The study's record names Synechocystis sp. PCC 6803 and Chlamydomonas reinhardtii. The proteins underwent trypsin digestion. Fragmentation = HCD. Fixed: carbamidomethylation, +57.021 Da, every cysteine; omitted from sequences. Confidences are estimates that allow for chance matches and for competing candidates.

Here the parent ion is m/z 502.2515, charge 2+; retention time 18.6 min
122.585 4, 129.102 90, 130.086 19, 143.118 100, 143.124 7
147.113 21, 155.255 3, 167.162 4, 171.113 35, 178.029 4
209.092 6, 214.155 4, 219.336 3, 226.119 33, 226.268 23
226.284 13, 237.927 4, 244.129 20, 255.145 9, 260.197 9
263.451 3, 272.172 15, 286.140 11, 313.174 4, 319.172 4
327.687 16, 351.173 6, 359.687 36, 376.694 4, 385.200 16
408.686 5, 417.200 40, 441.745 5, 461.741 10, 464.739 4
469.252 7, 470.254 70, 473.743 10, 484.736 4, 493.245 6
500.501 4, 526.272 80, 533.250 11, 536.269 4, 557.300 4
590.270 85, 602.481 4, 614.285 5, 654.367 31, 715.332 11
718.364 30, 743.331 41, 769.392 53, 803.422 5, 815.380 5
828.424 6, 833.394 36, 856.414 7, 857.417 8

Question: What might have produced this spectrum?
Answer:
#1 GLDKGNM[+15.9949]PR	very strong, 99%

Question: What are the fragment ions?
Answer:
ion	m/z
a2	143.118
b2	171.113
y2-NH3	255.145
y2	272.172
b3	286.140
y6-CH4SO^2+	327.687
y6-NH3^2+	351.173
y6^2+	359.687
y7-CH4SO^2+	385.200
y7-NH3^2+	408.686
y7^2+	417.200
y8-CH4SO^2+	441.745
y8-H2O^2+	464.739
y4-CH4SO	469.252
precursor-CH4SO^2+	470.254
y8^2+	473.743
precursor-H2O^2+	493.245
y5-CH4SO	526.272
y4	533.250
y5	590.270
y6-CH4SO	654.367
y6	718.364
y7-CH4SO	769.392
y7-H2O	815.380
y7	833.394

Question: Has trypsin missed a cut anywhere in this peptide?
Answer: 1 missed: after K4.

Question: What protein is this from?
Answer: Elongation factor Tu, chloroplastic (CHLRE_12g498600v5, A0A2K3D3E1, Chlamydomonas reinhardtii), residues 371 to 379; the same sequence is also encoded elsewhere (other genes: 1).

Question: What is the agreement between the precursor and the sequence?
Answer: Computed m/z 502.2531, giving -3.2 ppm error.

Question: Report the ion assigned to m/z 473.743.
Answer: You are looking at y8^2+ at m/z 473.743, which corresponds to the last 8 residues (LDKGNMPR), charge 2+.